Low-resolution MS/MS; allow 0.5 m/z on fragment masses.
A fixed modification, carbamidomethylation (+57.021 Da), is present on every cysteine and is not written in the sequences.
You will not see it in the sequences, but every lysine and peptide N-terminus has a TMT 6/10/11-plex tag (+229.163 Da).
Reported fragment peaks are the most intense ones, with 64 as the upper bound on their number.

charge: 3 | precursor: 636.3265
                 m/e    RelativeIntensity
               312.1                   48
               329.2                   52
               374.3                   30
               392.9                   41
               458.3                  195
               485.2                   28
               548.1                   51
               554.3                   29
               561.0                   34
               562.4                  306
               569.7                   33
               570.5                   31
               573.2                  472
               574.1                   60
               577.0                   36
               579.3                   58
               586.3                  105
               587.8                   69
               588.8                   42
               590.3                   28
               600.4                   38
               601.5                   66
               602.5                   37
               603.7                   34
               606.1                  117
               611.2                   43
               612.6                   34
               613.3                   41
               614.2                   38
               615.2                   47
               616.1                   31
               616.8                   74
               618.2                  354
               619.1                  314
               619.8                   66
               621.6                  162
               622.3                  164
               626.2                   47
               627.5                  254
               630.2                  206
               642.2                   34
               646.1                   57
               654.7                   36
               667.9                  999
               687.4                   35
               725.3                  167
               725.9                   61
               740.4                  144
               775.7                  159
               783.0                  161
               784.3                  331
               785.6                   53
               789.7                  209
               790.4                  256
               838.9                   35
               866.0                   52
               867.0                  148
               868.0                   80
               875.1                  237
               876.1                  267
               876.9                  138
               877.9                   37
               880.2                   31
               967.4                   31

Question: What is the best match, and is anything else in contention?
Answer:
#1 IDDCFSRPTTGVPGR (high)

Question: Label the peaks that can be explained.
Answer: 329.2 is y3, 458.3 is b2, 485.2 is y5, 562.4 is b7++, 573.2 is b3, 574.1 is b3 isotope, 586.3 is y6, 587.8 is y11++, 630.2 is precursor-H2O+++, 667.9 is y12++, 687.4 is y7, 725.3 is y13++, 740.4 is b11++, 783.0 is y14++, 784.3 is y8, 790.4 is b12++, 867.0 is b14++, 880.2 is b5, 967.4 is b6

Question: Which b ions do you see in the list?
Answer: b2, b3, b5, b6, b7, b11, b12 and b14.

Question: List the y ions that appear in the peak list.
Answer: y3, y5, y6, y7, y8, y11, y12, y13 and y14.